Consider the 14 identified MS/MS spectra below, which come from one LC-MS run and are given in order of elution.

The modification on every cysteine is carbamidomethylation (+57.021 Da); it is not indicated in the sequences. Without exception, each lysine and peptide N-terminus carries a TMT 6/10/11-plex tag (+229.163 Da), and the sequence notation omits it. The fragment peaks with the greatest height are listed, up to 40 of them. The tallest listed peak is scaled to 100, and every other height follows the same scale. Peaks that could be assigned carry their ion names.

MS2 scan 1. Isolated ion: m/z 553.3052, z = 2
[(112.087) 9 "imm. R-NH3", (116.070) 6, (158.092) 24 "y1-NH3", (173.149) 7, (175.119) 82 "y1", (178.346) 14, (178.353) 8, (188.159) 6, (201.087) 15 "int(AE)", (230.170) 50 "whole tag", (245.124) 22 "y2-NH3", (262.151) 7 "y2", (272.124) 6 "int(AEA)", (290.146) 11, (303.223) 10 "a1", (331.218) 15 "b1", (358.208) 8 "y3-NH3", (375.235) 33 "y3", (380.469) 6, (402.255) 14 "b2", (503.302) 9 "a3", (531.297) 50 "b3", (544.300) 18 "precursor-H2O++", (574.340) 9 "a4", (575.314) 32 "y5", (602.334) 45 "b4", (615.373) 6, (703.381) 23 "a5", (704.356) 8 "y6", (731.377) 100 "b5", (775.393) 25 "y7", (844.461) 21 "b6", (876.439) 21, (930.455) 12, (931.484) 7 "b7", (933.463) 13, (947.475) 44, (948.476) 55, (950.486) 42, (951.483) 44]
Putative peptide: TAEAELSR
Conf.: 0.99
Alternative assignments: none in contention
Precursor mass error: -1.8 ppm | Observed mass: 1104.596 Da

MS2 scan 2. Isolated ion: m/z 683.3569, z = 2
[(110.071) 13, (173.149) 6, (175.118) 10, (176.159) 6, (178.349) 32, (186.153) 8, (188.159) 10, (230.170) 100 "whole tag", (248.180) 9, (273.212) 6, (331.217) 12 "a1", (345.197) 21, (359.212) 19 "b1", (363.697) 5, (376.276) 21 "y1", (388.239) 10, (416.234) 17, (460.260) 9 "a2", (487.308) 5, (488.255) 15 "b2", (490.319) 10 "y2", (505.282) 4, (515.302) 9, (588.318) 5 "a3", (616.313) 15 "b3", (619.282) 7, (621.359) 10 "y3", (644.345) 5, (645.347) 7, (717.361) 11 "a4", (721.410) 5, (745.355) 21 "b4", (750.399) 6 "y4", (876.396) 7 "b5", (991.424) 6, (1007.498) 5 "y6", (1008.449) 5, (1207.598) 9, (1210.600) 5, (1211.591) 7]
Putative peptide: EEQEMNK
Conf.: 0.99
Alternative assignments: none in contention
Precursor mass error: -1.4 ppm | Observed mass: 1364.699 Da

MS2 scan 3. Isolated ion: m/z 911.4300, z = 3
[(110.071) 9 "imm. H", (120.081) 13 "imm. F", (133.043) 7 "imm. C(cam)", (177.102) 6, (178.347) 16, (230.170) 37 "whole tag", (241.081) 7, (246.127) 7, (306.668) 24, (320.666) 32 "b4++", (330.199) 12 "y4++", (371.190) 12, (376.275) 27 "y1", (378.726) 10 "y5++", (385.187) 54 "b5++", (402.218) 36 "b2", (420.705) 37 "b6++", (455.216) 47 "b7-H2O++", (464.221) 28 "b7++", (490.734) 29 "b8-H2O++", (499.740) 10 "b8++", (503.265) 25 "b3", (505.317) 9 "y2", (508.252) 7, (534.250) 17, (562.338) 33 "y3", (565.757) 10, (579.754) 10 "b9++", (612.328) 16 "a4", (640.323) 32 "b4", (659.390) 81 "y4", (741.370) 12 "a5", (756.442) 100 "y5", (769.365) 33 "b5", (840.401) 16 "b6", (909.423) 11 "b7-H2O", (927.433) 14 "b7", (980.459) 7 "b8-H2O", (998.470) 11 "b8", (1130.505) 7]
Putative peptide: GDTHEASACLGFQEEDPPGEK
Conf.: 0.99
Alternative assignments: none in contention
Precursor mass error: -4.4 ppm | Observed mass: 2731.268 Da

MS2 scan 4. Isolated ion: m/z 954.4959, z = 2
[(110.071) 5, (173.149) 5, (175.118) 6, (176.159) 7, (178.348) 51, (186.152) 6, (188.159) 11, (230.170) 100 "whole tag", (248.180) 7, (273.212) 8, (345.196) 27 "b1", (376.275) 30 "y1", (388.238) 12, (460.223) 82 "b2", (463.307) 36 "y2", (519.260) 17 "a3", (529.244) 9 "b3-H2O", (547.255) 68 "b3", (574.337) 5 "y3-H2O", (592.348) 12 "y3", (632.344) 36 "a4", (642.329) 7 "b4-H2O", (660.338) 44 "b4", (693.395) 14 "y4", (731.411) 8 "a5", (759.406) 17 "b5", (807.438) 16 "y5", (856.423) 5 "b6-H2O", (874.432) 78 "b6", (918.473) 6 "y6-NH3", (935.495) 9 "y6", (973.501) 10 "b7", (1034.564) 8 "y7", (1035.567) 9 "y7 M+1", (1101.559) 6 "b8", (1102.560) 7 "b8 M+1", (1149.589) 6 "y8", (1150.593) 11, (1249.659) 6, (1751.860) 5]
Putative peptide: DDSIVDVQNTESK
Conf.: 0.99
Alternative assignments: none in contention
Precursor mass error: -6.1 ppm | Observed mass: 1906.977 Da

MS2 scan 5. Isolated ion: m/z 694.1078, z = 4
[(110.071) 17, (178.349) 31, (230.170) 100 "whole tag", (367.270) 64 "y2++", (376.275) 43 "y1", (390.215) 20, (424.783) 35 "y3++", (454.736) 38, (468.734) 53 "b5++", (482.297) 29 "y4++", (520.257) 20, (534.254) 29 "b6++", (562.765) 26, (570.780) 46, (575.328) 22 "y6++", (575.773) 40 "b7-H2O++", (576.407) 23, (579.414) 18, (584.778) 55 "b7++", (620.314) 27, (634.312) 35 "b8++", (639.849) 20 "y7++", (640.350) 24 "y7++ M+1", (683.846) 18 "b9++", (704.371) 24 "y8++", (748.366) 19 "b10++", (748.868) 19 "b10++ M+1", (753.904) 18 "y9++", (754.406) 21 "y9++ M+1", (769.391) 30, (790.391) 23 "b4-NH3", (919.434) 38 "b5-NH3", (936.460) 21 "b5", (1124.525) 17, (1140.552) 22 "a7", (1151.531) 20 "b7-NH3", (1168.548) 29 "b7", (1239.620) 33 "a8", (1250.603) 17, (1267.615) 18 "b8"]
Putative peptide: YREEEMTVVEEADDDKK
Conf.: 0.99
Alternative assignments: none in contention
Precursor mass error: -2.7 ppm | Observed mass: 2772.402 Da

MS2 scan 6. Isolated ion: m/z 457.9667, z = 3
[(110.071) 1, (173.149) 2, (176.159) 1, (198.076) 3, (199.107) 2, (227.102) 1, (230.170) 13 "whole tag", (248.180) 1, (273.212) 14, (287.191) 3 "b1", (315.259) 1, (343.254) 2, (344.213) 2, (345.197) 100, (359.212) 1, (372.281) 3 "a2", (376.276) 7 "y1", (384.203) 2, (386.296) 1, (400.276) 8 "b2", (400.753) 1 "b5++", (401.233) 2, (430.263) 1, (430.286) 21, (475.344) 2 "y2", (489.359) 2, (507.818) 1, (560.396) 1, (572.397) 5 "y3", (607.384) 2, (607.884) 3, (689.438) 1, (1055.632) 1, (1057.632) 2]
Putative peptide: GIPFRPVK
Conf.: 0.90
Alternative assignments: none in contention
Precursor mass error: -1.5 ppm | Observed mass: 1370.878 Da

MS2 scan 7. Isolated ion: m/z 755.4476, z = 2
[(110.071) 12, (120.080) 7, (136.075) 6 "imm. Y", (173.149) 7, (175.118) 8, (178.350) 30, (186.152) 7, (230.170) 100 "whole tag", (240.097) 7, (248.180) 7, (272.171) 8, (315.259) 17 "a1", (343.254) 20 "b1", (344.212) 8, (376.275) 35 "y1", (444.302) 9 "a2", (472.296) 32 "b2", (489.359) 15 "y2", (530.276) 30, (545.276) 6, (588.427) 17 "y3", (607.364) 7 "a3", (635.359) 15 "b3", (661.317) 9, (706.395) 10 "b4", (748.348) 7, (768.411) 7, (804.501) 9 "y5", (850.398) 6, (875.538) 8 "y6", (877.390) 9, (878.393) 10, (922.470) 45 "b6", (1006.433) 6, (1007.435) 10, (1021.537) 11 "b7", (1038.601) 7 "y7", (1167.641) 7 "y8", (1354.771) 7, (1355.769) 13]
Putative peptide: LEYATDVLK
Conf.: 0.99
Alternative assignments: none in contention
Precursor mass error: -3.3 ppm | Observed mass: 1508.881 Da

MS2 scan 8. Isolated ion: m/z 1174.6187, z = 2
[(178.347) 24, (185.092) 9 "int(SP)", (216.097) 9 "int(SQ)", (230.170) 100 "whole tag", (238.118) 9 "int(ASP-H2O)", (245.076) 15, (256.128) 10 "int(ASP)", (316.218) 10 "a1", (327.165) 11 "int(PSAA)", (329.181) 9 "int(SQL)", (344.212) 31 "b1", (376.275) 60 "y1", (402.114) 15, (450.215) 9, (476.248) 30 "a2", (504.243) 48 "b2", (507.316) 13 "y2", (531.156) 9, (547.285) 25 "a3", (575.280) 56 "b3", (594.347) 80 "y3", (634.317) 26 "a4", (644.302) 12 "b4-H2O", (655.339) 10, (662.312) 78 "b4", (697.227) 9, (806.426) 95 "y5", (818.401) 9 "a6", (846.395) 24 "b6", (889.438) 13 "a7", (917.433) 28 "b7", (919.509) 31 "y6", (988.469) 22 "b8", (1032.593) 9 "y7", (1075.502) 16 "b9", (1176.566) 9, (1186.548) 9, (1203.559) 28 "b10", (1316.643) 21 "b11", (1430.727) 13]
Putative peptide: NCASPSAASQLILPDSMK
Conf.: 0.99
Alternative assignments: none in contention
Precursor mass error: -2.3 ppm | Observed mass: 2347.223 Da

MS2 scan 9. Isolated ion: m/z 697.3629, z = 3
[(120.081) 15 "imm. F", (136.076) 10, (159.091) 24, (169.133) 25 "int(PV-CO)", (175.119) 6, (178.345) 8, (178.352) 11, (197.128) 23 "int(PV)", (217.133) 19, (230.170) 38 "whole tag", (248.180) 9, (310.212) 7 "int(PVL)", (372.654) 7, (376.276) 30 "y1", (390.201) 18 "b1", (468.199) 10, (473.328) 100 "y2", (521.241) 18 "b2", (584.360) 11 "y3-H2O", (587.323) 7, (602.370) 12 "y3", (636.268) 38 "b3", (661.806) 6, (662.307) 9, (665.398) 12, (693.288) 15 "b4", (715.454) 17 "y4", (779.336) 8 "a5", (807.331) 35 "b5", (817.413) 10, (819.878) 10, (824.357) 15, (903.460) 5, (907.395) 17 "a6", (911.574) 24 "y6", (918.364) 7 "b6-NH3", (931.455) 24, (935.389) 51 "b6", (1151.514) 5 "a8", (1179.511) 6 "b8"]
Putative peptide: CMDGNQPFPVLEPK
Conf.: 0.99
Alternative assignments: none in contention
Precursor mass error: -3.5 ppm | Observed mass: 2089.067 Da

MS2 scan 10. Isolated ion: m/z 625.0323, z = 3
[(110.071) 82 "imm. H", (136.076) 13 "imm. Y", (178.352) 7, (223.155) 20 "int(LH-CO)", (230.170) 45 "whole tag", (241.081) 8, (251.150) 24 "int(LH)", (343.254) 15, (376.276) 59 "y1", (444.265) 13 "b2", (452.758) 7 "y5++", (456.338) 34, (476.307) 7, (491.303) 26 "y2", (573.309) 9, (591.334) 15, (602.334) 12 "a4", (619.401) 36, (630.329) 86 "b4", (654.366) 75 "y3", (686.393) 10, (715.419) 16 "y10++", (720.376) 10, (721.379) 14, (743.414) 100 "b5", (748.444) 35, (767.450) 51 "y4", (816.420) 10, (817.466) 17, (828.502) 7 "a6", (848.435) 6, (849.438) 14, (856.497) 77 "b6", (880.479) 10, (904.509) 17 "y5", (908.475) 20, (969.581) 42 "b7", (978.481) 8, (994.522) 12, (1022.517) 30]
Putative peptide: VDGEIILHLYDK
Conf.: 0.99
Alternative assignments: none in contention
Precursor mass error: -0.6 ppm | Observed mass: 1872.075 Da

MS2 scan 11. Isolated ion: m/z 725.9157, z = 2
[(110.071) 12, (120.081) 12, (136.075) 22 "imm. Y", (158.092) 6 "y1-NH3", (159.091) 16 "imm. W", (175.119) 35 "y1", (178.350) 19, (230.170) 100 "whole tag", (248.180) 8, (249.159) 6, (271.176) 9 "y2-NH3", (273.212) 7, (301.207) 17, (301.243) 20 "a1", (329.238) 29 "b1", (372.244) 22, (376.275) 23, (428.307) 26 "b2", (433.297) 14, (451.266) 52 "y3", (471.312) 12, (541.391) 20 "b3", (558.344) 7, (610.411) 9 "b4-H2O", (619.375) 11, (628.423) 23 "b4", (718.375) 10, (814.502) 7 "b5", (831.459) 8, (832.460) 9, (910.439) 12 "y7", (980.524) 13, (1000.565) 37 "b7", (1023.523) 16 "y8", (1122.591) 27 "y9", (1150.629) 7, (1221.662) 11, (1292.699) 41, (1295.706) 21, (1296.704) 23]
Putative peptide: VVLSWADYLR
Conf.: 0.99
Alternative assignments: none in contention
Precursor mass error: -1.0 ppm | Observed mass: 1449.817 Da
Looks chimeric with: AAVSCLWGK, charge 2, m/z 725.41; its peaks: 372.24 b2, 376.28 y1, 433.30 y2, 471.31 b3, 558.34 b4, 619.38 y3, 718.38 b5, 831.46 b6

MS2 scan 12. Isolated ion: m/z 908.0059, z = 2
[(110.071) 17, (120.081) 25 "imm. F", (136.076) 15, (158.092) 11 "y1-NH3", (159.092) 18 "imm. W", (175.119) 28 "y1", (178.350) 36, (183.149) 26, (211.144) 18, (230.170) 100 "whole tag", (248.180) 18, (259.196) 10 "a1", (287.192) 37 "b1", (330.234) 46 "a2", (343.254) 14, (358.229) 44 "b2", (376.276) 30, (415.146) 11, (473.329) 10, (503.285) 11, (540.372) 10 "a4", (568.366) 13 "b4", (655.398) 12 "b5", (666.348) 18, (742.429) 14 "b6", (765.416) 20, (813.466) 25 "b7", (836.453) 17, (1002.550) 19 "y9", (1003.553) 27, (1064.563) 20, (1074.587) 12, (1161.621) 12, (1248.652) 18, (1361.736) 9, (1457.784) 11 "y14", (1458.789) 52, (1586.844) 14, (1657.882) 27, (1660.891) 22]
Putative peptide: GAPLSSAPILGGWFGR
Conf.: 0.90
Alternative assignments: none in contention
Precursor mass error: -3.8 ppm | Observed mass: 1813.997 Da

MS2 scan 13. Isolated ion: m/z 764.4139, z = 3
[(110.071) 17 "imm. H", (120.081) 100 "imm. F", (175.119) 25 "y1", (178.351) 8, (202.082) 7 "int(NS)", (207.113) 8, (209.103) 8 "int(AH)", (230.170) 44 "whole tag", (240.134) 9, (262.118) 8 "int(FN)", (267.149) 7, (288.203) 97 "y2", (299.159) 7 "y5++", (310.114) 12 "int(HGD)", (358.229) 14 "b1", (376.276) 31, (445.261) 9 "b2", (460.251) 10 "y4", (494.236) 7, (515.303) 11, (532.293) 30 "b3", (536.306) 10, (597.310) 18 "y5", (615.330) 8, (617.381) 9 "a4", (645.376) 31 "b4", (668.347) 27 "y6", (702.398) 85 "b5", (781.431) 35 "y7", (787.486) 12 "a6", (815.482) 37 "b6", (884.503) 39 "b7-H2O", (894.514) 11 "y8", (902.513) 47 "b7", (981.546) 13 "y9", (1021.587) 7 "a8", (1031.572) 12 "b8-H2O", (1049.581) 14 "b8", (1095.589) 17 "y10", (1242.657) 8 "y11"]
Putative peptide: QSSLGLSFFNSILAHGDLR
Conf.: 0.99
Alternative assignments: none in contention
Precursor mass error: -3.2 ppm | Observed mass: 2290.220 Da

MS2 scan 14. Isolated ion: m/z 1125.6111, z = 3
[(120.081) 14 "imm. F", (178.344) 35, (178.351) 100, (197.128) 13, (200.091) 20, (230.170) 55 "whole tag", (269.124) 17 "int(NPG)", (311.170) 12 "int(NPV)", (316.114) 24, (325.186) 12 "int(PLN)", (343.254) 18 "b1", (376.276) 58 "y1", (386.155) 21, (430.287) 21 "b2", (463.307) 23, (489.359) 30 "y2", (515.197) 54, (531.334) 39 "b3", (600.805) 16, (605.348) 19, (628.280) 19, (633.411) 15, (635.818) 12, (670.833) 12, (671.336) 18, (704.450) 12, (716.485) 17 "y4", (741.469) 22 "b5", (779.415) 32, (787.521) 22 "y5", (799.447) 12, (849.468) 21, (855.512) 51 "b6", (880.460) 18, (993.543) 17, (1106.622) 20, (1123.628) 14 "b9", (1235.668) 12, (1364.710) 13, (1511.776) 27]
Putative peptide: ISTPLNPGNPVNNQM(ox)FIQDYVANLLK
Conf.: 0.90
Alternative assignments: none in contention
Precursor mass error: +0.1 ppm | Observed mass: 3373.811 Da

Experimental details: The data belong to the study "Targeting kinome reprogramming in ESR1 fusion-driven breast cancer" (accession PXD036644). The study covers Homo sapiens and Mus musculus. Sample conditions: material: patient-derived xenograft tumor; clinical group: ER-positive breast cancer; fraction: 05. Proteolytic enzyme: trypsin. Spectra from LTQ Orbitrap, fragmentation method HCD.